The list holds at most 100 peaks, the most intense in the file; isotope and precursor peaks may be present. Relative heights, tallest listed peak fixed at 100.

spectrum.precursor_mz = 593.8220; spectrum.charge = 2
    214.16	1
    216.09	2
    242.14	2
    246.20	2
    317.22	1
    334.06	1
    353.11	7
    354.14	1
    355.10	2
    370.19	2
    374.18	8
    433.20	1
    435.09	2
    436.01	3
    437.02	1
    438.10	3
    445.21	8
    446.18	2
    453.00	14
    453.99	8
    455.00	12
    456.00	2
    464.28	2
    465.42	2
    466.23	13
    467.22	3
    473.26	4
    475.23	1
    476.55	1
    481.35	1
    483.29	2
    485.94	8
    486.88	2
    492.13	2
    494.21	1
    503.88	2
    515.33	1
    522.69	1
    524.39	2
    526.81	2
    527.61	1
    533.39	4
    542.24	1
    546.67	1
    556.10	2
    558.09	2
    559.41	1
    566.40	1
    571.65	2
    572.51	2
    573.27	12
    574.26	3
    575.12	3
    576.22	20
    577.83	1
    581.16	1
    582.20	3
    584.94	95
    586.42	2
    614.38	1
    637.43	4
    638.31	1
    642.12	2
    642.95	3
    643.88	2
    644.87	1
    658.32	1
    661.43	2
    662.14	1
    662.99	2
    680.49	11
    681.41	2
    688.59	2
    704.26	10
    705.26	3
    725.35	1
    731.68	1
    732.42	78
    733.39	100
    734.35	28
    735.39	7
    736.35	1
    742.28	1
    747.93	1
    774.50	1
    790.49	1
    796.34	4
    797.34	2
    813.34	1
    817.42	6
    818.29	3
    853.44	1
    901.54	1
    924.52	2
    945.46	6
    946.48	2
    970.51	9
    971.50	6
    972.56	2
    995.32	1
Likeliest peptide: QLQLMQAGAAR [99%]
Molecular formula: C49H87N17O15S; Precursor mass error: +0.5 ppm; Cleavages seen: 6 of 10; Neutral mass: 1185.629 Da; Order taken from the database: Q1-L2, G8-R11
Peak assignments:
mz,ion
242.14,b2
353.11,b3-NH3
354.14,b3-NH3 13C
374.18,y4
445.21,y5
446.18,y5 13C
466.23,b4-NH3
467.22,b4-NH3 13C
473.26,y9++
573.27,y6
574.26,y6 13C
584.94,p-H2O++
704.26,y7
705.26,y7 13C
796.34,b7-NH3
797.34,b7-NH3 13C
817.42,y8
818.29,y8 13C
945.46,y9
946.48,y9 13C

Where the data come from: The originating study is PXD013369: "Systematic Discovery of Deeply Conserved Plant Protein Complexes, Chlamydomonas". The biological material was derived from Chlamydomonas reinhardtii. enzyme=trypsin. Fragment tolerance: 0.5 m/z.